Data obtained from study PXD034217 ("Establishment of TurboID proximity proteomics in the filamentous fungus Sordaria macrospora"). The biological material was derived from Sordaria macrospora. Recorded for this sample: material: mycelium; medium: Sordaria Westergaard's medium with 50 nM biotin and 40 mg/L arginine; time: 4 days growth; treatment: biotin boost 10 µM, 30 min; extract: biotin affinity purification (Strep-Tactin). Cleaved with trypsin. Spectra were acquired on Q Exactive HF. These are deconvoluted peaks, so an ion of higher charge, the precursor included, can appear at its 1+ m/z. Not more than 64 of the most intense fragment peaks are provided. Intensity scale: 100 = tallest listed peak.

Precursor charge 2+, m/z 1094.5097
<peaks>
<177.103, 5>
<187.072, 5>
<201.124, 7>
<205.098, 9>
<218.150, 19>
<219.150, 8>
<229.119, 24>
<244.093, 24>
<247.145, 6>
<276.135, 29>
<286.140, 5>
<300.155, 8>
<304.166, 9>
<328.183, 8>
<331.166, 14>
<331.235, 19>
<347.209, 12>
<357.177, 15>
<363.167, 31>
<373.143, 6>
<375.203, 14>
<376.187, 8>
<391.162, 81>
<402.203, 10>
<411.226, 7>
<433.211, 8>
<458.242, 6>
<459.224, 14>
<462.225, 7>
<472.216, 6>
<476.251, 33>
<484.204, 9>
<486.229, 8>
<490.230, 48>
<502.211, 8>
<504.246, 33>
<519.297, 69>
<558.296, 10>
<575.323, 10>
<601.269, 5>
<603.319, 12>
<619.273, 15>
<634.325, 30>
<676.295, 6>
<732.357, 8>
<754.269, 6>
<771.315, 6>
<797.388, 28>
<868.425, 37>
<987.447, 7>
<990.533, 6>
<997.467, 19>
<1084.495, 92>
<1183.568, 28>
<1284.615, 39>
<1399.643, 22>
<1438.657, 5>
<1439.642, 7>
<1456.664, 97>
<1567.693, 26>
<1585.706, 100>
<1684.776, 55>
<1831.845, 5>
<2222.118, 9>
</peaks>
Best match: IDAGFVEGDTVSEAYDGMIAK
Probability correct: 99%
Alternatives: none
PTMs: none
Theoretical neutral mass: 2187.0042 Da
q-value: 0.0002
Species: Sordaria macrospora
Measured neutral mass: 2187.005 Da
Peak annotations:
1585.706 y15
1456.664 y14
1084.495 y10
391.162 int. DAGF
519.297 y5
1684.776 y16
1284.615 y12
868.425 y8
504.246 b5
476.251 a5
634.325 y6
276.135 int. AGF
1183.568 y11
797.388 y7
1567.693 y15-18
229.119 b2
244.093 int. DAG
1399.643 y13
997.467 y9
218.150 y2
331.235 y3
357.177 b4
375.203 int. AGFV
603.319 b6
575.323 a6
304.166 int. GFV
205.098 int. GF
433.211 int. GFVE
376.187 int. FVE
300.155 b3
219.150 int. FV-28
732.357 b7
201.124 a2
987.447 b10-18
1439.642 y14-17
247.145 int. FV
177.103 int. GF-28
187.072 int. DA
1831.845 y17
286.140 int. VEG
1438.657 y14-18